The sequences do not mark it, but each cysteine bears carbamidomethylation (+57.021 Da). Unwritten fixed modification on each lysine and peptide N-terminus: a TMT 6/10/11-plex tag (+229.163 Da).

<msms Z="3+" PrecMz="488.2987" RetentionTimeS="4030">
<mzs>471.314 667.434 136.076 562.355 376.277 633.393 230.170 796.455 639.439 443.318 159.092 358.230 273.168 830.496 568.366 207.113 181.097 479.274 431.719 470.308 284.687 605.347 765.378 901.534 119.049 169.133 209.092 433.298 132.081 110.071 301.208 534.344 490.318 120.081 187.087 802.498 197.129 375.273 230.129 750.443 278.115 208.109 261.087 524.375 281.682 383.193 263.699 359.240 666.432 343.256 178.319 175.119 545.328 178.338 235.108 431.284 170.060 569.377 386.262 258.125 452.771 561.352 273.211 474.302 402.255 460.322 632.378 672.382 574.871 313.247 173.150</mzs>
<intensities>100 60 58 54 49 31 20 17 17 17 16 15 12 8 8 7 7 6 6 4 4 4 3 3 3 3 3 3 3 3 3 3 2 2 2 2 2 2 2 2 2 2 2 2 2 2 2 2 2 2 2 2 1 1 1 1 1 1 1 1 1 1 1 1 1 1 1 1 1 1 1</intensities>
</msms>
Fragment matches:
376.277 → y1+
562.355 → y2+
281.682 → y2++
633.393 → y3+
796.455 → y4+
301.208 → b1+
358.230 → b2+
471.314 → b3+
568.366 → b4+
667.434 → b5+
830.496 → b6+
901.534 → b7+
545.328 → y2-NH3+
273.168 → y2-NH3++
273.211 → a1+
443.318 → a3+
639.439 → a5+
802.498 → a6+
169.133 → internal-PV-CO
197.129 → internal-PV
207.113 → internal-YA-CO
230.129 → internal-AW-CO
235.108 → internal-YA
258.125 → internal-AW
136.076 → immonium Y
159.092 → immonium W
230.170 → cleaved tag
Proposed peptides:
  AGIPVYAWK | 99%
Modifications: only the fixed ones
Formula: C66[13C]8H113N13[15N]2O15
Calculated monoisotopic mass: 1461.8750 Da
Precursor mass error: -0.5 ppm
Bonds covered: 8 of 8
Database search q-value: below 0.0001
Source protein: Adenosylhomocysteinase (AHCY, P23526)
Protein positions: 95-103
Measured neutral mass: 1461.874 Da
Stretches of unproven order: none

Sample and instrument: Sample from Homo sapiens. Conditions of this sample: material: cultured cells. Proteins were proteolysed with trypsin. Acquisition: HCD on Orbitrap Fusion Lumos.